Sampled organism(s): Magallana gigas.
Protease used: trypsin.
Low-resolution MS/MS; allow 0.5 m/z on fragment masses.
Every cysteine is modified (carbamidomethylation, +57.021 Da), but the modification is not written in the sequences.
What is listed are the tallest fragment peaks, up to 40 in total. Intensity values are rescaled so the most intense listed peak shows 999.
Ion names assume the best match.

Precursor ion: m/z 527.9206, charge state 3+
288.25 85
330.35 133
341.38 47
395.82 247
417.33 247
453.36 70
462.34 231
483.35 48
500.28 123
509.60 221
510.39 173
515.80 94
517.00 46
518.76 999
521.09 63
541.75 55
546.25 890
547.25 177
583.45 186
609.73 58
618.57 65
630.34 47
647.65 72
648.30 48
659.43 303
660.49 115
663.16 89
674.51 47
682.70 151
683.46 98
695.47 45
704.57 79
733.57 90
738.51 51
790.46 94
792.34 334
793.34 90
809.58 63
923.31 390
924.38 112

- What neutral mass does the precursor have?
  The value is 1580.740 Da, the product of (m/z − 1.00728) and 3.

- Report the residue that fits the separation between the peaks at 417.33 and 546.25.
  gap=128.92; residue=glutamate (E); residue mass=129.04

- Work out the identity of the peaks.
  288.25: y2 +LR
417.33: y3 +E
546.25: y4 +E
659.43: y5 +L
330.35: y5++
790.46: y6 +M
395.82: y6++
541.75: y8++ +YE
663.16: y10++ +EI
500.28: b4
792.34: b6 +YE
923.31: b7 +M
462.34: b7++
518.76: b8++ +L
583.45: b9++ +E
704.57: b11++ +EL
453.36: b7-H2O++
695.47: b11-H2O++
547.25: y4 isotope
660.49: y5 isotope
793.34: b6 isotope
924.38: b7 isotope

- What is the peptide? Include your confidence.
  QEEIYEMLEELR
Conf.: very strong, 99%
Close rivals: -

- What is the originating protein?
  sulfite oxidase (CGI_10026671, K1RFW1), residues 124 to 135 (shared; other genes: 3).

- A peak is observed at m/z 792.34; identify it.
  Peak m/z 792.34 -> b6: the first 6 residues (QEEIYE), charge 1+.

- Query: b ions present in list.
  b4, b6, b7, b8, b9 and b11.

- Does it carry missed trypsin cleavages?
  Missed sites: 0.